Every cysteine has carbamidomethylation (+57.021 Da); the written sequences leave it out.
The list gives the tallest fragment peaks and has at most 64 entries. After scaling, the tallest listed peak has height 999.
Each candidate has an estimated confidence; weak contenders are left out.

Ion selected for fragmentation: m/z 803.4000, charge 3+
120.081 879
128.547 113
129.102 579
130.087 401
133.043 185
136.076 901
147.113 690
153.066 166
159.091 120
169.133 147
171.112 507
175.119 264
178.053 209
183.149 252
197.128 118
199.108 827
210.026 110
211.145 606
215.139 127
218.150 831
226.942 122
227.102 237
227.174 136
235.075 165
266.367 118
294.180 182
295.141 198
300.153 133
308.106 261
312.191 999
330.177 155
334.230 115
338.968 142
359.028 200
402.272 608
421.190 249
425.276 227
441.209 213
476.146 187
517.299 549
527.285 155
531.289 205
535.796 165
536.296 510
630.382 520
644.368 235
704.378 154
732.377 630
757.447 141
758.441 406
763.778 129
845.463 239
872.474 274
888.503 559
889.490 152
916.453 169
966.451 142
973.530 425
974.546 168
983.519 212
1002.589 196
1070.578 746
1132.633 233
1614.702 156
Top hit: TPLICFLSM(+15.99)GSDPTNQIDALAK (99%)
Chemical formula: C104H170N26O35S2; Calculated monoisotopic mass: 2407.1763 Da; Mass error: +0.8 ppm; Share of listed intensity explained: 65%; Bond coverage: 14 of 21; Source protein: Dynein axonemal heavy chain 8 (DNAH8, Q96JB1); Taxon: Homo sapiens; Measured neutral mass: 2407.178 Da; Residues the ladder does not order: T1-P2, C5-F6, S8-D12, A19-L20
Peak identities: {"120.081": "imm F", "129.102": "y1-H2O", "130.087": "y1-NH3", "133.043": "imm C(cam)", "147.113": "y1", "171.112": "a2", "183.149": "PL-CO internal", "199.108": "b2", "211.145": "PL internal", "218.150": "y2", "227.174": "LI internal", "235.075": "SM(+15.99) internal", "294.180": "b3-H2O", "300.153": "IDA internal", "308.106": "CF internal", "312.191": "b3", "402.272": "y4", "421.190": "ICF internal", "425.276": "b4", "441.209": "PTNQ internal", "517.299": "y5", "527.285": "y10-NH3++", "535.796": "y10++", "630.382": "y6", "704.378": "a6", "732.377": "b6", "758.441": "y7", "845.463": "b7", "872.474": "y8", "973.530": "y9", "1070.578": "y10"}

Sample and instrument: The sample under study is from Homo sapiens. Recorded for this sample: material: ejaculated spermatozoa. The peptides result from digestion with trypsin. Acquired with HCD fragmentation.